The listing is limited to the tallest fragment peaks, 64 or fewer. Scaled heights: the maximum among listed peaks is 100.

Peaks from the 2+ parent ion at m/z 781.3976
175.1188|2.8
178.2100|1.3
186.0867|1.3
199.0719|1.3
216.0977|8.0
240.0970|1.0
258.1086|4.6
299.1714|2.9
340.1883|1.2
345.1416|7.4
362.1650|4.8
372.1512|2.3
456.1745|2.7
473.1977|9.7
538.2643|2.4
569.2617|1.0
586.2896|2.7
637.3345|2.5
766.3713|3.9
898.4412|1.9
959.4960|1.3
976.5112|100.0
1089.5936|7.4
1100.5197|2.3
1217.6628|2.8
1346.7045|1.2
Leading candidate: TNEQIPIEVAYER
How sure: 99%
Close rivals: none found
Modifications: none
Molecular formula: C68H108N18O24
Calculated mass: 1560.7784 Da
Mass error: +1.4 ppm
Intensity explained: 92%
Species: Trichoplusia ni
Residues whose order the peaks leave open: T1-N2, P6-I7, A10-E12
Explained peaks: {"y1 +R": 175.1188, "y4 +AYE": 538.2643, "y5 +V": 637.3345, "y6 +E": 766.3713, "y8 +PI": 976.5112, "y9 +I": 1089.5936, "y10 +Q": 1217.6628, "y11 +E": 1346.7045, "b2 +TN": 216.0977, "b3 +E": 345.1416, "b4 +Q": 473.1977, "b5 +I": 586.2896, "y8-17": 959.4960, "b2-17": 199.0719, "b4-17": 456.1745, "b5-17": 569.2617, "EQ-18 internal": 240.0970, "EQ internal": 258.1086, "PIE internal": 340.1883, "NEQ internal": 372.1512}

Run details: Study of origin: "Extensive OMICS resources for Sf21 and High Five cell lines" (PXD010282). The study covers Spodoptera frugiperda and Trichoplusia ni. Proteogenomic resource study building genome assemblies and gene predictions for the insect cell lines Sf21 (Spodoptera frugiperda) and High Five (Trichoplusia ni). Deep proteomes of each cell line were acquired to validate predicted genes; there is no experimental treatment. Experimental condition: strain: High Five; material: cells; extract: tryptic peptides, high pH reversed-phase prefractionated; method: MaxQuant Andromeda peak list, HCD FTMS. The enzyme used for digestion was trypsin. Fragments with a clear isotope pattern were recalculated as singly charged ions.